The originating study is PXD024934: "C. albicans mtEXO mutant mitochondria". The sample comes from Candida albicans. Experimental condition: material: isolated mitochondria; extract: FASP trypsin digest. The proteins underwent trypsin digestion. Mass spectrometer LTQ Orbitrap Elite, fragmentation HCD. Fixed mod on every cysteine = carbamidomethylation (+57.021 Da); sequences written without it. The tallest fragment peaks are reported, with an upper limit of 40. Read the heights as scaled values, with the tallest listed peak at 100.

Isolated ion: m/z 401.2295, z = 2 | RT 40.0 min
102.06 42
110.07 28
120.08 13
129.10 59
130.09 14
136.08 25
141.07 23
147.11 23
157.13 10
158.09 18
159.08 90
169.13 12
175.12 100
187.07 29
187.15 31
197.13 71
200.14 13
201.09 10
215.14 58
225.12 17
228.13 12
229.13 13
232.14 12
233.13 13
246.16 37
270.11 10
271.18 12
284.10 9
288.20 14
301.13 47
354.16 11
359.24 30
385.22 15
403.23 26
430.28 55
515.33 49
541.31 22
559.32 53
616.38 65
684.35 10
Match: ELEALAR 99%
Modified residues: none
Calculated monoisotopic mass: 800.4392 Da
Precursor mass error: +6.5 ppm
Intensity explained: 38%
Cleavages seen: 5 of 6
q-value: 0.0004
Protein match: Phosphatidylinositol-binding protein (CAALFM_C604100WA, A0A1D8PQC2)
Protein positions: 307-313
Taxon: Candida albicans
Precursor neutral mass: 800.444 Da
Fragment assignments:
- y1, 175.12
- y2, 246.16
- y3, 359.24
- y4, 430.28
- y5, 559.32
- y1-NH3, 158.09
- y2-NH3, 229.13
- y5-H2O, 541.31
- b2-H2O, 225.12
- b3-H2O, 354.16
- a1, 102.06
- a2, 215.14